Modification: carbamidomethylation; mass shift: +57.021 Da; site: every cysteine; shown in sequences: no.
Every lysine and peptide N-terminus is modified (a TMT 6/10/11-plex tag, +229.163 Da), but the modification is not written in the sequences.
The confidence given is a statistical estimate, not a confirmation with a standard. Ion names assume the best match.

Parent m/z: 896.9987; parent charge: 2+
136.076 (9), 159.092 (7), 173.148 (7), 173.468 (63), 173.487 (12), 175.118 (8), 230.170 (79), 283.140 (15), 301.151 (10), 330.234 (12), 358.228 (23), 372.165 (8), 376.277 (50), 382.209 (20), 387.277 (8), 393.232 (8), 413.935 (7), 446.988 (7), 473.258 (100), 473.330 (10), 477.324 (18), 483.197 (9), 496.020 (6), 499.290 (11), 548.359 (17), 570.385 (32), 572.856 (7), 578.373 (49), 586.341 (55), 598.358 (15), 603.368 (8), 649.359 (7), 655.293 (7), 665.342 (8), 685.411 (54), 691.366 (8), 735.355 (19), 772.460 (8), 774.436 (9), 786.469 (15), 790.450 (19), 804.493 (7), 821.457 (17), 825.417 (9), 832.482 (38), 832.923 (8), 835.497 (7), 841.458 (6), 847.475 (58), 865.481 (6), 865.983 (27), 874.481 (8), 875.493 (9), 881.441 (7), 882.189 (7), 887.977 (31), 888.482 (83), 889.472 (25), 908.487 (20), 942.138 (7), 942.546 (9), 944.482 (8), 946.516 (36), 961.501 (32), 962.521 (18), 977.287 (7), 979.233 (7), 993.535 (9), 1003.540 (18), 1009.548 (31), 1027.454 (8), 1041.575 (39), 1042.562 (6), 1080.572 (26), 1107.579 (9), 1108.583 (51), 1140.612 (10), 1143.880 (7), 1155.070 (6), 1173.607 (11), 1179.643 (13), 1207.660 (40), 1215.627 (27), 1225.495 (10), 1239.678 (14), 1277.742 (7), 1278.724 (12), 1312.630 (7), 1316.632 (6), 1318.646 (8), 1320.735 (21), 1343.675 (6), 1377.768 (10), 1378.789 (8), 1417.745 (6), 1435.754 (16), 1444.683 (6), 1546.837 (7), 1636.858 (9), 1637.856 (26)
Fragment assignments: 376.28: y1+, 477.32: y2+, 578.37: y3+, 790.45: y5+, 847.48: y6+, 961.50: y7+, 1108.58: y8+, 1207.66: y9+, 1320.74: y10+, 1435.75: y11+, 358.23: b1+, 473.26: b2+, 586.34: b3+, 685.41: b4+, 832.48: b5+, 946.52: b6+, 1003.54: b7+, 1215.63: b9+, 944.48: y7-NH3+, 1417.75: y11-H2O+, 330.23: a1+, 887.98: prec-H2O++, 888.48: prec-NH3++, 230.17: cleaved tag
Possible sequences: {"QDIVFNGPDTTK": "99%"}
Modified residues: only the fixed ones | Elemental formula: C74[13C]8H131N17[15N]2O25 | Calculated monoisotopic mass: 1791.9773 Da | Precursor error: +3.1 ppm | Bond coverage: 10 of 11 | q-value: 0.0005 | From protein: 4Fe-4S ferredoxin-type domain-containing protein (CHLRE_03g204450v5, A0A2K3DZ46) | Position in protein: 689-700 | Species: Chlamydomonas reinhardtii | Residues the ladder does not order: P8-D9

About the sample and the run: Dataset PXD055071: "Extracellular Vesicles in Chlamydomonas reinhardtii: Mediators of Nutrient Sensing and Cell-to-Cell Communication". The sample was taken from Chlamydomonas reinhardtii. The sample: material: extracellular vesicles from culture medium. Proteolysis: trypsin. Instrument = Orbitrap Fusion; fragmentation = HCD.